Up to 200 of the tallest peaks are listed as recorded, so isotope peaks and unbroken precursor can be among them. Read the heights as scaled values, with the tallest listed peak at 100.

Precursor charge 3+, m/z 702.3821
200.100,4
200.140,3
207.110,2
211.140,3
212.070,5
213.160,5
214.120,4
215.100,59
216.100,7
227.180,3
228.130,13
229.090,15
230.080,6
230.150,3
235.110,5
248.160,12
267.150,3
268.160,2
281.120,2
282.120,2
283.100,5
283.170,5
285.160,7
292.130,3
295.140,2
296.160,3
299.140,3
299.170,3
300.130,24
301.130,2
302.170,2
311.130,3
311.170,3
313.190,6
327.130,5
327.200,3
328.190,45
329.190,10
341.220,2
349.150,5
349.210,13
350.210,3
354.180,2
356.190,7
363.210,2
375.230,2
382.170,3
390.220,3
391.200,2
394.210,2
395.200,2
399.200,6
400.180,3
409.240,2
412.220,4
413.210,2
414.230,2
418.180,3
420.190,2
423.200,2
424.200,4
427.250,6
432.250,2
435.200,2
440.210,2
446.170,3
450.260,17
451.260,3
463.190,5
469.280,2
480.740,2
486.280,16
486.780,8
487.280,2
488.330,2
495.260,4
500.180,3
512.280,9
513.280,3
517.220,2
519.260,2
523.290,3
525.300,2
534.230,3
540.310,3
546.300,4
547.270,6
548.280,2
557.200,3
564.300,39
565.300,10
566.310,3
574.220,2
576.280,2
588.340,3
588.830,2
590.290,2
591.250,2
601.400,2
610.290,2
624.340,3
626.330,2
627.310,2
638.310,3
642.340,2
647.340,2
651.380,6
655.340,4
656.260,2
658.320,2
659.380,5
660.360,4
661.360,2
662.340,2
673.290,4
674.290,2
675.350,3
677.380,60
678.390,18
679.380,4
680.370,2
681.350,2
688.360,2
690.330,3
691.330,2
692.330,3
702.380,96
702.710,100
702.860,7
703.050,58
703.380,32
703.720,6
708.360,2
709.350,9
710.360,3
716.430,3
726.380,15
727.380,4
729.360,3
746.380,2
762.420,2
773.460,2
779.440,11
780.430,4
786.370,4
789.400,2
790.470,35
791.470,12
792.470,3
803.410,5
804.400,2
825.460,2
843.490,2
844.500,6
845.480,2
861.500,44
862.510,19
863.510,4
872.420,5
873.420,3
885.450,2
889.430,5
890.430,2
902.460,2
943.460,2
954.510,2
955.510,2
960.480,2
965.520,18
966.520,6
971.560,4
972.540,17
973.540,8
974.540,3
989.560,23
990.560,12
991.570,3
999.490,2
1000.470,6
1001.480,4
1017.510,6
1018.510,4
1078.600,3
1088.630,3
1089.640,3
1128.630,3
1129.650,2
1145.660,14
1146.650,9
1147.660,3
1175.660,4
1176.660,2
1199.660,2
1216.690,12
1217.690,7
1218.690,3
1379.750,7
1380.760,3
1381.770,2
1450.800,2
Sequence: DVLVNNAYAGVQAILNTTTK (0.99)
Modifications: none; Theoretical neutral mass: 2104.1164 Da; Precursor mass error: +3.8 ppm; Explained intensity: 71%; Bonds covered: 16 of 19; Protein's organism: Rattus norvegicus; Observed mass: 2104.124 Da; Stretches of unproven order: D1-V2, T19-K20
Marked peaks:
- 213.160: int(VL)
- 214.120: int(VN)
- 215.100: b2+
- 230.150: y2-H2O+
- 248.160: y2+
- 292.130: int(YAG)
- 299.170: int(VQA)
- 300.130: int(NNA)
- 301.130: int(NNA) iso1
- 327.200: int(LVN)
- 328.190: b3+
- 329.190: b3+ iso1
- 341.220: int(ILN)
- 349.150: int(NAY)
- 349.210: y3+
- 350.210: y3+ iso1
- 356.190: int(AGVQ)
- 391.200: int(YAGV)
- 399.200: int(VNNA)
- 409.240: b4-H2O+
- 420.190: int(NAYA)
- 427.250: b4+
- 432.250: y4-H2O+
- 450.260: y4+
- 451.260: y4+ iso1
- 463.190: int(NNAY)
- 486.280: y9-H2O++
- 486.780: y9-H2O++ iso1
- 487.280: y9-H2O++ iso2
- 523.290: b5-H2O+
- 547.270: y5-NH3+
- 564.300: y5+
- 565.300: y5+ iso1
- 638.310: b6-NH3+
- 655.340: b6+
- 659.380: y6-H2O+
- 660.360: y6-NH3+
- 661.360: y6-NH3+ iso1
- 677.380: y6+
- 702.380: precursor+++
- 702.710: precursor+++ iso1
- 703.050: precursor+++ iso2
- 703.380: precursor+++ iso3
- 708.360: b7-H2O+
- 709.350: b7-NH3+
- 710.360: b7-NH3+ iso1
- 726.380: b7+
- 727.380: b7+ iso1
- 790.470: y7+
- 791.470: y7+ iso1
- 792.470: y7+ iso2
- 843.490: y8-H2O+
- 861.500: y8+
- 862.510: y8+ iso1
- 863.510: y8+ iso2
- 872.420: b8-NH3+
- 873.420: b8-NH3+ iso1
- 889.430: b8+
- 890.430: b8+ iso1
- 943.460: b9-NH3+
- 960.480: b9+
- 971.560: y9-H2O+
- 972.540: y9-NH3+
- 973.540: y9-NH3+ iso1
- 974.540: y9-NH3+ iso2
- 989.560: y9+
- 990.560: y9+ iso1
- 991.570: y9+ iso2
- 999.490: b10-H2O+
- 1000.470: b10-NH3+
- 1001.480: b10-NH3+ iso1
- 1017.510: b10+
- 1018.510: b10+ iso1
- 1088.630: y10+
- 1089.640: y10+ iso1
- 1128.630: y11-NH3+
- 1145.660: y11+
- 1199.660: y12-NH3+
- 1216.690: y12+
- 1217.690: y12+ iso1
- 1218.690: y12+ iso2
- 1379.750: y13+
- 1380.760: y13+ iso1
- 1381.770: y13+ iso2
- 1450.800: y14+

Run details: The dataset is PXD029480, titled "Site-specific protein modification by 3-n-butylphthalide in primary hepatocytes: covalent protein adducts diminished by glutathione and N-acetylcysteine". The sample was taken from Rattus norvegicus. Peptides were produced with trypsin as the protease. The spectra were recorded on Q Exactive HF-X.